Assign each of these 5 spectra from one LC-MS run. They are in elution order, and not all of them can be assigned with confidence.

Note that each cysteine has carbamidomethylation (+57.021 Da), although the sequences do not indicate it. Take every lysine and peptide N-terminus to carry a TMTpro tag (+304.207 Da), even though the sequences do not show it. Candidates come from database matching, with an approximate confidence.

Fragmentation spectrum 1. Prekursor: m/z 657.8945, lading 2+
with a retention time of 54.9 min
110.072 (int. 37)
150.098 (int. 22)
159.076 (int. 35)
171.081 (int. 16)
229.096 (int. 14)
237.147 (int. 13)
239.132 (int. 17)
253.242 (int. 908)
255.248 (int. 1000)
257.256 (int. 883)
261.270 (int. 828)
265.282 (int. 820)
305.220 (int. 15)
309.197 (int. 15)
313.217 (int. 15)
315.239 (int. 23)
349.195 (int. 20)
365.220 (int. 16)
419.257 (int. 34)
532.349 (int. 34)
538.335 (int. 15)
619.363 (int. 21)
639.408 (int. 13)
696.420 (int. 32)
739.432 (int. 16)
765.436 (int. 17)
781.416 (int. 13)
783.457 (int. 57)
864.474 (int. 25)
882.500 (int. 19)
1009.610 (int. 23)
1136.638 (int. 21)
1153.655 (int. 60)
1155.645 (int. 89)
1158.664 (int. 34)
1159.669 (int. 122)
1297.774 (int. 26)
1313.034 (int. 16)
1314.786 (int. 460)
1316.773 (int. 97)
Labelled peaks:
- b1, 419.26
- b2, 532.35
- b3, 619.36
- y3, 639.41
- y4, 696.42
- y5-H2O, 765.44
- y5, 783.46
- b6, 864.47
- parent, 1314.79
ID: NISGTSK (0.90)
Mods: only the fixed ones

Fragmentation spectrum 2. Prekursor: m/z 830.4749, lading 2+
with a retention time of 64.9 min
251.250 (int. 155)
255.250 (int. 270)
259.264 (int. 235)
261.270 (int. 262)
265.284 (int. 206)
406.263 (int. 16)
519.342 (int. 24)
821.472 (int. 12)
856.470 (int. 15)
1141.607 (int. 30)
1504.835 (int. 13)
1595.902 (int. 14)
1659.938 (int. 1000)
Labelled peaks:
- b1, 406.26
- b2, 519.34
- parent-H2O²⁺, 821.47
- y6, 856.47
- y9, 1141.61
- parent, 1659.94
ID: TLPSTSSSGSK (0.90)
Mods: only the fixed ones
Taxon: Cricetulus griseus

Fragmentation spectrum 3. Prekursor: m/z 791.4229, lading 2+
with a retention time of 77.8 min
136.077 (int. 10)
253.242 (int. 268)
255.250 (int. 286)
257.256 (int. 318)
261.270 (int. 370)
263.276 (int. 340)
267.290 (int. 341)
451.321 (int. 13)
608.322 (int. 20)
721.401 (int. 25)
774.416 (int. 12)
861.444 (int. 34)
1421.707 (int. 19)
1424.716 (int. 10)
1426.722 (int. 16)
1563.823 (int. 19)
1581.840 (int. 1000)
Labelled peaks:
- Imm-Y, 136.08
- y1, 451.32
- b3, 608.32
- b4, 721.40
- y3, 774.42
- y4, 861.44
- parent, 1581.84
ID: DTSISCYK (0.90)
Mods: only the fixed ones

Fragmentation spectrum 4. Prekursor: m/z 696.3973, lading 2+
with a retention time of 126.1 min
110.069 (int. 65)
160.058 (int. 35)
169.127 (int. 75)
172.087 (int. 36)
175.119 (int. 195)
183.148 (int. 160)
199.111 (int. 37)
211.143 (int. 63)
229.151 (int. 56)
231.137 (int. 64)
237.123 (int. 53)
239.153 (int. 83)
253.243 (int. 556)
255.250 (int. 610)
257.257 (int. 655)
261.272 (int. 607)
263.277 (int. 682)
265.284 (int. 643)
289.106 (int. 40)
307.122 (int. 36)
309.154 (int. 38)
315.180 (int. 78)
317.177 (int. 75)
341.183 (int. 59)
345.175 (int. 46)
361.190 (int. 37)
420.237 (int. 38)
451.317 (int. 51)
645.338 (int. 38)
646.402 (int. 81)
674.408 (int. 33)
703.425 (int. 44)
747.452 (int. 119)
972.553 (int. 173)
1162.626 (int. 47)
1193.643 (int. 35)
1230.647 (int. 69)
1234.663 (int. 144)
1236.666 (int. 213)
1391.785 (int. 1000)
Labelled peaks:
- y1, 175.12
- b1, 420.24
- y5, 645.34
- b3, 646.40
- b4, 747.45
- y8, 972.55
- parent, 1391.79
ID: DLLTPLMER (0.90)
Mods: only the fixed ones
Taxon: Cricetulus griseus

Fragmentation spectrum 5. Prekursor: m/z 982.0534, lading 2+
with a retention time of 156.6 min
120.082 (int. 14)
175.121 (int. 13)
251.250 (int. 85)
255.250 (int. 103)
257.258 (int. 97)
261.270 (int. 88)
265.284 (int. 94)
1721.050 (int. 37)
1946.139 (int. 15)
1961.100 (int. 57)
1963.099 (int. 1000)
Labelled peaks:
- y1, 175.12
- parent, 1963.10
ID: SSLTDISSLLQIEPR (0.60)

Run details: Source species: Cricetulus griseus. The sample: run type: fraction series; strain: CHO-K1 GS; material: cells; extract: tryptic peptides, high pH reversed-phase fraction; fraction: fraction 3. Proteolysis was carried out with trypsin. Instrument | timsTOF Pro.